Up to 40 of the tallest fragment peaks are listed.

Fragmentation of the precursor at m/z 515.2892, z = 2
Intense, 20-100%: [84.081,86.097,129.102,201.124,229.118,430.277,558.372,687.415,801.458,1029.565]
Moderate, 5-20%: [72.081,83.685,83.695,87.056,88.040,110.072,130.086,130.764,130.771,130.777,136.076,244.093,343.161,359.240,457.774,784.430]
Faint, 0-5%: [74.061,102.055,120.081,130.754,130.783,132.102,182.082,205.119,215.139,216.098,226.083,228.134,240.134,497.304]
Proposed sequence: DLNEKARAL
Confidence: confident, 99%
Modifications: none; Theoretical neutral mass: 1028.5615 Da; Explained intensity: 76%; Cleavages seen: 7 of 8; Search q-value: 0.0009; Source protein: Programmed cell death protein 10 (PDCD10, Q9BUL8); Residues: 102-110; Taxon: Homo sapiens; Neutral mass: 1028.564 Da; Residues whose order the peaks leave open: R7-A8
Annotation: 84.081: immonium K-NH3, 86.097: immonium L/I, 87.056: immonium N, 88.040: a1, 102.055: immonium E, 132.102: y1, 201.124: a2, 216.098: int(NE-CO), 226.083: int(NE-H2O), 228.134: int(LN), 229.118: b2, 244.093: int(NE), 343.161: b3, 359.240: y3, 430.277: y4, 457.774: y8++, 558.372: y5, 687.415: y6, 784.430: y7-NH3, 801.458: y7, 1029.565: prec

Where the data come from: The analysed material came from Homo sapiens. Conditions of this sample: material: leukemic blasts; clinical group: acute myeloid leukemia; extract: MHC class I peptides. Was there a digestion step? No, the peptides were measured without protease treatment. Analysis was carried out on Q Exactive HF.